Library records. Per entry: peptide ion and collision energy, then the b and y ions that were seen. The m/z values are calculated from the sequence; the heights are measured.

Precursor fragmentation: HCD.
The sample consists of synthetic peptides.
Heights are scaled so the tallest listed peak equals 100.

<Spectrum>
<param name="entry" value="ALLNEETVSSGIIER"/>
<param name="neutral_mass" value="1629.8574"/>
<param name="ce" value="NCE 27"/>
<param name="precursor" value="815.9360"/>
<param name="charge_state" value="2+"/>
<masses>175.119 185.128 298.213 304.162 412.255 417.246 530.330 541.298 587.351 667.333 670.341 674.383 723.875 761.415 771.388 860.484 870.457 961.531 1090.574 1219.616 1333.659 1446.743</masses>
<heights>9 33 12 8 7 18 3 11 18 5 6 25 9 100 5 45 4 70 63 33 44 11</heights>
<ion>"y1" "b2" "b3" "y2" "b4" "y3" "y4" "b5" "y5" "y12²⁺" "b6" "y6" "y13²⁺" "y7" "b7" "y8" "b8" "y9" "y10" "y11" "y12" "y13"</ion>
</Spectrum>

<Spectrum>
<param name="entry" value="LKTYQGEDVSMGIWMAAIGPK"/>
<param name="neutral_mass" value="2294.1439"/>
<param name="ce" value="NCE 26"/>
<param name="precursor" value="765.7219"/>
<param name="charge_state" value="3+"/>
<masses>147.113 242.186 244.166 301.187 414.271 437.236 485.308 493.778 522.289 556.345 561.277 587.809 626.798 634.356 655.308 687.386 711.850 738.373 804.890 820.420 870.410 873.465 935.447 986.549 1026.500 1034.515 1043.571 1121.547 1174.611 1252.588 1261.643 1309.609 1422.693</masses>
<heights>3 2 6 18 5 21 11 5 1 33 6 4 2 3 13 50 8 2 11 2 3 100 5 9 4 9 32 10 4 6 5 18 13</heights>
<ion>"y1" "b2" "y2" "y3" "y4" "y8²⁺" "y5" "y9²⁺" "y10²⁺" "y6" "b10²⁺" "y11²⁺" "b11²⁺" "b5" "b12²⁺" "y7" "b13²⁺" "y14²⁺" "b14²⁺" "b7" "b15²⁺" "y8" "b8" "y9" "b19²⁺" "b9" "y10" "b10" "y11" "b11" "y12" "b12" "b13"</ion>
</Spectrum>

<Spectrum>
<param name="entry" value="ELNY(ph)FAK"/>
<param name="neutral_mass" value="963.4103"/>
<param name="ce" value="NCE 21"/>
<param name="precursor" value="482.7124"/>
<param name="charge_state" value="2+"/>
<masses>147.113 218.150 243.134 357.177 361.649 365.218 418.191 600.207 608.248 722.291 835.375</masses>
<heights>38 36 14 1 75 83 12 1 47 100 3</heights>
<ion>"y1" "y2" "b2" "b3" "y5²⁺" "y3" "y6²⁺" "b4" "y4" "y5" "y6"</ion>
</Spectrum>

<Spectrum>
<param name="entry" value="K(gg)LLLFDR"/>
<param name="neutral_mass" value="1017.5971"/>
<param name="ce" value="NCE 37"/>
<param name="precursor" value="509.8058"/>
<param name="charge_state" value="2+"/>
<masses>175.119 290.146 356.229 437.214 469.313 550.298 663.382 776.466</masses>
<heights>30 6 5 20 8 39 100 40</heights>
<ion>"y1" "y2" "b2" "y3" "b3" "y4" "y5" "y6"</ion>
</Spectrum>

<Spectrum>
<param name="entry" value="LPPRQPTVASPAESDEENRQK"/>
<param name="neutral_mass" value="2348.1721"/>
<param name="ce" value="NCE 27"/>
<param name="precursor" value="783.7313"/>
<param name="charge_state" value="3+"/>
<masses>147.113 211.144 275.171 395.732 402.204 445.266 480.785 503.233 524.301 545.315 567.755 572.827 608.346 651.800 672.867 674.358 695.316 730.834 773.897 803.401 838.418 889.525 918.428 960.562 1005.460 1038.011 1047.595 1070.025 1102.041 1118.551 1134.502 1205.539 1302.592 1344.727 1389.624 1460.661 1546.786</masses>
<heights>5 11 5 8 27 10 25 14 19 7 11 5 14 100 10 6 42 17 7 10 7 10 15 24 32 6 42 41 8 5 15 9 32 7 11 6 8</heights>
<ion>"y1" "b2" "y2" "b7²⁺" "y6²⁺" "b8²⁺" "b9²⁺" "y8²⁺" "b10²⁺" "y4" "y9²⁺" "b11²⁺" "b12²⁺" "y11²⁺" "b13²⁺" "y5" "y12²⁺" "y13²⁺" "b15²⁺" "y6" "b16²⁺" "b8" "y7" "b9" "y8" "b19²⁺" "b10" "y19²⁺" "b20²⁺" "y20²⁺" "y9" "y10" "y11" "b13" "y12" "y13" "b15"</ion>
</Spectrum>